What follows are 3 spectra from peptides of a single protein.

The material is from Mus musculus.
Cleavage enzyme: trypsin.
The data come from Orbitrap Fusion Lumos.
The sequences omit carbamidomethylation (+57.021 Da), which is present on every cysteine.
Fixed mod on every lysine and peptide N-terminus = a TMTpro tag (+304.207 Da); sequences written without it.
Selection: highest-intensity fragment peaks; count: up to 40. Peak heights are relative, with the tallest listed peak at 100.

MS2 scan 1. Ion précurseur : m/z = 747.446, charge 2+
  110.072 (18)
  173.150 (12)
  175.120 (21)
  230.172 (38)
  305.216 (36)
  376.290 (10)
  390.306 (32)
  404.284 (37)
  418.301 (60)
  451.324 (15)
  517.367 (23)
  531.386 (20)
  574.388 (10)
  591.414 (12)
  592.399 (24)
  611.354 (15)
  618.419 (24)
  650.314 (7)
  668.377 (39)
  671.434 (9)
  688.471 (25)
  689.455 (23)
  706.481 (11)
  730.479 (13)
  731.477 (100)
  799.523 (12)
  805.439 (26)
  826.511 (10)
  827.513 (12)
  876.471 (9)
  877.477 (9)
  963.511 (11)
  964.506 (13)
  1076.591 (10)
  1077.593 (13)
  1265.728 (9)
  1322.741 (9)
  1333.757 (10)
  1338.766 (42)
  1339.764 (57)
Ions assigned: y1 +K (451.324) | y2 +C (611.354) | y3 +G (668.377) | y4 +H (805.439) | y5 +A (876.471) | y6 +S (963.511) | y7 +I (1076.591) | b1 +I (418.301) | b2 +I (531.386) | b3 +S (618.419) | b4 +A (689.455) | b5 +H (826.511) | a1 (390.306) | imm H (110.072) | intact tag (305.216) | y5 M+1 (877.477) | y6 M+1 (964.506) | y7 M+1 (1077.593)
Possible identities:
- IISAHGCK: 99%

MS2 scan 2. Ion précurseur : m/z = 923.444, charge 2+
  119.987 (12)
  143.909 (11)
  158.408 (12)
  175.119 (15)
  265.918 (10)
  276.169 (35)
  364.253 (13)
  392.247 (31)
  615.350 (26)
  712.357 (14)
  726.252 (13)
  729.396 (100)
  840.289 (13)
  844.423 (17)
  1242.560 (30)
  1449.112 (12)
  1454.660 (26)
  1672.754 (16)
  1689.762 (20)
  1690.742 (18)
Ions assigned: y1 +R (175.119) | y2 +T (276.169) | y5 +PLE (615.350) | y6 +N (729.396) | y7 +D (844.423) | y10 +CTH (1242.560) | y12 +PD (1454.660) | b1 +S (392.247) | y6-NH3 (712.357) | a1 (364.253) | PDCTHD internal (726.252)
Possible identities:
- SPDCTHDNPLETR: 99%

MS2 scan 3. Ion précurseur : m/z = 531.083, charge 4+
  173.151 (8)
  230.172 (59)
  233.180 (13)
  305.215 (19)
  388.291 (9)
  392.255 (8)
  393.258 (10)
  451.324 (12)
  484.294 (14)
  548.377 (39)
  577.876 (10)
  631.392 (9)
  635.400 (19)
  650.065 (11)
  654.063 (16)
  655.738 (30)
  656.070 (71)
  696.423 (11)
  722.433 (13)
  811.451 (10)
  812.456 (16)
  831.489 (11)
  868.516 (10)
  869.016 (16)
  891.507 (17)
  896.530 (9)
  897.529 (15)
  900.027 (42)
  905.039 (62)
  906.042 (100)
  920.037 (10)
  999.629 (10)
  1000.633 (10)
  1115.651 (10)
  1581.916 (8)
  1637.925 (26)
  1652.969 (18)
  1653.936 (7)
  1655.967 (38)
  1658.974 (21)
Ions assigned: y1 +K (451.324) | y2 +P (548.377) | y3 +S (635.400) | y4 +S (722.433) | y5²⁺ +K (577.876) | b3²⁺ +KDD (484.294) | b7-H2O (1652.969) | intact tag (305.215)
Possible identities:
- KDDKSSPK: 99%

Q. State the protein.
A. Sodium/potassium-transporting ATPase subunit alpha-3 (Atp1a3, Q6PIC6).

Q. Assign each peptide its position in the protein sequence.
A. KDDKSSPK (5-12), IISAHGCK (195-202), SPDCTHDNPLETR (218-230).

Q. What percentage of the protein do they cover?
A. Of 1013 residues, they cover 29 (3%).